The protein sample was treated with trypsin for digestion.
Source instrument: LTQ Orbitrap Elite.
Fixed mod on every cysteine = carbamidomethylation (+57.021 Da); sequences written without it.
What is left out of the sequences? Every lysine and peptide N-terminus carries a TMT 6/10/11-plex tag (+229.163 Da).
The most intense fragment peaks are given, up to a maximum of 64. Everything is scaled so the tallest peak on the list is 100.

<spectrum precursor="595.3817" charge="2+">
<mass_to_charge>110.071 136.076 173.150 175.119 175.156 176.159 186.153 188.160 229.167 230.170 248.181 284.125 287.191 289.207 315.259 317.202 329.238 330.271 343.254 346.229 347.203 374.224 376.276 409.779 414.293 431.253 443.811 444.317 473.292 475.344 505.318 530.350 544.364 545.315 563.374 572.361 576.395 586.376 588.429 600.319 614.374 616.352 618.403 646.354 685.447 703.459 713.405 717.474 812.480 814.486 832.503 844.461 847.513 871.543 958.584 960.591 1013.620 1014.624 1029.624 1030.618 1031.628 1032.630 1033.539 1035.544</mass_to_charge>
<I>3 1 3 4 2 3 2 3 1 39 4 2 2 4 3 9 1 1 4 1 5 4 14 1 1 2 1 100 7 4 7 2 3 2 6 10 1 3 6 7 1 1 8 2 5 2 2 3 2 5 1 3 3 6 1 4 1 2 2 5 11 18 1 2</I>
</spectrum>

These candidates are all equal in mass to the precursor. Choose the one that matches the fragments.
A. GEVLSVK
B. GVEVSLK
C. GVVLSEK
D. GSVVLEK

It's D: GSVVLEK. b and y ions that find a matching peak: 4 for A, 5 for B, 5 for C and 10 for D.

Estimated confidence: 0.99
Interpreted peaks: 230.170 cleaved tag; 287.191 b1; 346.229 a2; 374.224 b2; 376.276 y1; 473.292 b3; 505.318 y2; 544.364 a4; 572.361 b4; 586.376 precursor-H2O^2+; 618.403 y3; 685.447 b5; 717.474 y4; 814.486 b6